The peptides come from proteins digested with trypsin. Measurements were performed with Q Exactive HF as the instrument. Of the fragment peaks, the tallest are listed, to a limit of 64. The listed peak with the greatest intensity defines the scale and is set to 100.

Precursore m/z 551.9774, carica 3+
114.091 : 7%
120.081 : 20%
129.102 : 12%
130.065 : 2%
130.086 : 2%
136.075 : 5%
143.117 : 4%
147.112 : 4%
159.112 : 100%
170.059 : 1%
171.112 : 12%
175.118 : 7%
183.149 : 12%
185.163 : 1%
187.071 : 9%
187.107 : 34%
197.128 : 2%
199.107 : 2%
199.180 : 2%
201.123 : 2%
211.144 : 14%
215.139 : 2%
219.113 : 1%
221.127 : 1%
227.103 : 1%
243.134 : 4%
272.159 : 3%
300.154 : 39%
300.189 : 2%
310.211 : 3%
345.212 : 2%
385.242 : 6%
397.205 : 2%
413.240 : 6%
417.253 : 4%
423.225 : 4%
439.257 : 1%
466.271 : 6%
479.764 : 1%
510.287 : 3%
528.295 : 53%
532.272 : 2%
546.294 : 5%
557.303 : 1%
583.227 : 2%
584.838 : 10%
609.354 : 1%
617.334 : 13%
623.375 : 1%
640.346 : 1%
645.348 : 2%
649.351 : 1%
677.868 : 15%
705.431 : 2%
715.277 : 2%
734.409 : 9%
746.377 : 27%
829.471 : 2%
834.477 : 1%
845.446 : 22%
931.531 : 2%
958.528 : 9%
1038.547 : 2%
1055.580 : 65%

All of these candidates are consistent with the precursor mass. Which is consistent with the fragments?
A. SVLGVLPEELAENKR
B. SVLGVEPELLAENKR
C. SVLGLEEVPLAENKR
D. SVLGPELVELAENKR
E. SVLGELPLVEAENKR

Choose E, SVLGELPLVEAENKR. The counts of b and y ions that match are 9 for A, 9 for B, 11 for C, 11 for D and 17 for E.

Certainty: 99%
Annotation: 159.112 a2, 1055.580 y9, 528.295 y9(2+), 300.154 int(LGE), 187.107 b2, 746.377 y6, 845.446 y7, 677.868 y12(2+), 211.144 int(LP), 617.334 y5, 171.112 int(LG), 183.149 int(LP-CO), 584.838 y10(2+), 187.071 int(GE), 734.409 y13(2+), 958.528 y8, 175.118 y1, 413.240 int(LGEL), 546.294 y4, 423.225 y7(2+), 143.117 int(LG-CO), 243.134 int(EL), 417.253 y3, 310.211 int(PLV), 510.287 int(PLVEA), 215.139 int(EL-CO), 300.189 b3, 397.205 int(GELP), 1038.547 y9-NH3, 649.351 y11(2+), 439.257 int(PLVE), 479.764 y8(2+), 640.346 y11-H2O(2+)